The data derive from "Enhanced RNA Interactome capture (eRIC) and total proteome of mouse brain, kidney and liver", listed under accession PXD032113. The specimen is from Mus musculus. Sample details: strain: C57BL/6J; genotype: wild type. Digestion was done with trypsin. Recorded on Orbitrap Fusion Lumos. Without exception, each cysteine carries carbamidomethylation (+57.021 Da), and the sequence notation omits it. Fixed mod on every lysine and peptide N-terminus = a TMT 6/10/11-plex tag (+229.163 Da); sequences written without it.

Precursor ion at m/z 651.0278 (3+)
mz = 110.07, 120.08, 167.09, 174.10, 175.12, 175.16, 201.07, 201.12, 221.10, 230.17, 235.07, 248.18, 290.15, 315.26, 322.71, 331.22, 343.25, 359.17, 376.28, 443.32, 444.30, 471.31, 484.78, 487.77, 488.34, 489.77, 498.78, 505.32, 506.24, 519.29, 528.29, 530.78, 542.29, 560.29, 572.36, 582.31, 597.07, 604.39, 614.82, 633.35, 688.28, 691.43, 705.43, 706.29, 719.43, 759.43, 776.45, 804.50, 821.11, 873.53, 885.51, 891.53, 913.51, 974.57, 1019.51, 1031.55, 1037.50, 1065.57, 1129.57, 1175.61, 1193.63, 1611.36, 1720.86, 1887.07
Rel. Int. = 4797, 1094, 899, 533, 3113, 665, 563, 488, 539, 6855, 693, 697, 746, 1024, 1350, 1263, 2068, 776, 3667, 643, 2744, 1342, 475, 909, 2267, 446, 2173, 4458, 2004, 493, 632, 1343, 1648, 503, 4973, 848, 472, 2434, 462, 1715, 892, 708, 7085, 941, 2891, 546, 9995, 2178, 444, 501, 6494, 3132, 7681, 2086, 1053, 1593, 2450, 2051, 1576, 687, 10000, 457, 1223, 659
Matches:
1. TLQFGHM[Oxidation]SVTVEK 99%
Molecular formula: C81[13C]8H145N19[15N]2O25S; Share of listed intensity explained: 61%; Neutral mass: 1950.062 Da; Residues whose order the peaks leave open: none
Labelled peaks:
376.28 → y1
505.32 → y2
604.39 → y3
705.43 → y4
804.50 → y5
891.53 → y6
331.22 → b1
444.30 → b2
572.36 → b3
719.43 → b4
776.45 → b5
913.51 → b6
530.78 → b7++
873.53 → y6-H2O
974.57 → y7-CH4SO
759.43 → b5-NH3
1129.57 → b8-H2O
614.82 → b9-H2O++
691.43 → a4
885.51 → a6
201.12 → int(VT)
235.07 → int(M[Oxidation]S)
110.07 → H immonium
120.08 → F immonium
230.17 → intact tag